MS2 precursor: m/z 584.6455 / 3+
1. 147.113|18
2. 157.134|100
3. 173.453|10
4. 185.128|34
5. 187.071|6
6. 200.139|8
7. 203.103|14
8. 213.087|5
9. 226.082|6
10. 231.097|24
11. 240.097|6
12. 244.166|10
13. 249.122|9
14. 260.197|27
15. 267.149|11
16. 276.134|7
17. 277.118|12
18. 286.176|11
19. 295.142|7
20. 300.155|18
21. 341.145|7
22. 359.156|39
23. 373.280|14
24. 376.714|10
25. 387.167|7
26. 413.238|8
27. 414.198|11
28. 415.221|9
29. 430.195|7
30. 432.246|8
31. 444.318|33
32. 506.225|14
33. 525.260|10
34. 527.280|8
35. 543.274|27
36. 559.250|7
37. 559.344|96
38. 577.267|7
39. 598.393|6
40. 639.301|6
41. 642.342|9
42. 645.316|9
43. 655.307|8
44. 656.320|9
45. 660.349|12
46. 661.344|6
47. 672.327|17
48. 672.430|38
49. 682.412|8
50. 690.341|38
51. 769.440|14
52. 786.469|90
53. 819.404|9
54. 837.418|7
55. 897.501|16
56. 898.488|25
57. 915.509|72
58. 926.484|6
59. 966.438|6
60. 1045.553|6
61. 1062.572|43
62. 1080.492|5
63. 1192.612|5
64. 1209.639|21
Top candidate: AITEQFFENIDALLK
ID confidence: firm
PTMs: none; Chemical formula: C81H126N18O25; Error: +0.3 ppm; Intensity explained: 86%; Bonds covered: 13 of 14; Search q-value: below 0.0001; Observed mass: 1750.915 Da
Interpreted peaks: 157.134 -> a2+ | 559.344 -> y5+ | 786.469 -> y7+ | 915.509 -> y8+ | 1062.572 -> y9+ | 359.156 -> TEQ internal | 690.341 -> b6+ | 672.430 -> y6+ | 185.128 -> b2+ | 444.318 -> y4+ | 260.197 -> y2+ | 543.274 -> b5+ | 898.488 -> y8-NH3+ | 231.097 -> TE internal | 1209.639 -> y10+ | 300.155 -> IDA internal | 147.113 -> y1+ | 672.327 -> b6-H2O+ | 897.501 -> y8-H2O+ | 506.225 -> TEQF internal | 769.440 -> y7-NH3+ | 373.280 -> y3+ | 203.103 -> TE-CO internal | 660.349 -> y11-H2O++ | 277.118 -> FE internal | 267.149 -> FF-CO internal | 286.176 -> b3+ | 414.198 -> NIDA internal | 525.260 -> b5-H2O+ | 819.404 -> b7-H2O+ | 415.221 -> b4+ | 249.122 -> FE-CO internal | 413.238 -> IDAL internal | 341.145 -> TEQ-H2O internal | 276.134 -> QF internal | 295.142 -> FF internal | 837.418 -> b7+ | 966.438 -> b8+ | 187.071 -> DA internal | 1045.553 -> y9-NH3+ | 1080.492 -> b9+ | 213.087 -> TE-H2O internal | 1192.612 -> y10-NH3+

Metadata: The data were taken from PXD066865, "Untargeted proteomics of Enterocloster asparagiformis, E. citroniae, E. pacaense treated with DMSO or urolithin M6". The sample: material: cell lysate; treatment: vehicle (DMSO); time: 4 h. The protease here was trypsin. The experiment used Orbitrap Fusion as its mass spectrometer.